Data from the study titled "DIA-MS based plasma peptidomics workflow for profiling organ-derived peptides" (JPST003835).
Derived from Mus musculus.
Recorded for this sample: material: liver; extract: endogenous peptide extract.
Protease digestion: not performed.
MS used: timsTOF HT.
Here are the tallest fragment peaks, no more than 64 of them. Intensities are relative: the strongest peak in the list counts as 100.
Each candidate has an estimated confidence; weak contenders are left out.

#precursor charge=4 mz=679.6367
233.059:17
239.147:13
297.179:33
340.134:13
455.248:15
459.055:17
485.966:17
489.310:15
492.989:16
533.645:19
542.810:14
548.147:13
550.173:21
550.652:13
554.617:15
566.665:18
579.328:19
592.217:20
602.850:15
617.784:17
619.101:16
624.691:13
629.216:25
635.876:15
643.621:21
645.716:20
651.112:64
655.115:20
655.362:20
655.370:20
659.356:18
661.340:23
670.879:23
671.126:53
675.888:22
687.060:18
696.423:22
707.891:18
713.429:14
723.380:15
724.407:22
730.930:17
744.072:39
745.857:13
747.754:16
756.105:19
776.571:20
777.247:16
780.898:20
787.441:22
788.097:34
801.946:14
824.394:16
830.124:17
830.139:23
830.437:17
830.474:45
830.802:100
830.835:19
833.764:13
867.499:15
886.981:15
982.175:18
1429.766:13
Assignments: 723.380 y13^2, 780.898 y14^2, 830.437 y15^2, 886.981 y16^2, 787.441 y21^3, 830.139 y22^3, 635.876 b11^2, 830.474 y22^3 iso1, 830.802 y22^3 iso2
Sequence: VQKTTTRKIVDGRVVSETNDTRVL
Conf.: 90%
Not ruled out: none
PTMs: none
Elemental formula: C114H203N37O39
Precursor mass error: +5.1 ppm
Intensity explained: 20%
Bond coverage: 6 of 23
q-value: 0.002
Precursor neutral mass: 2714.518 Da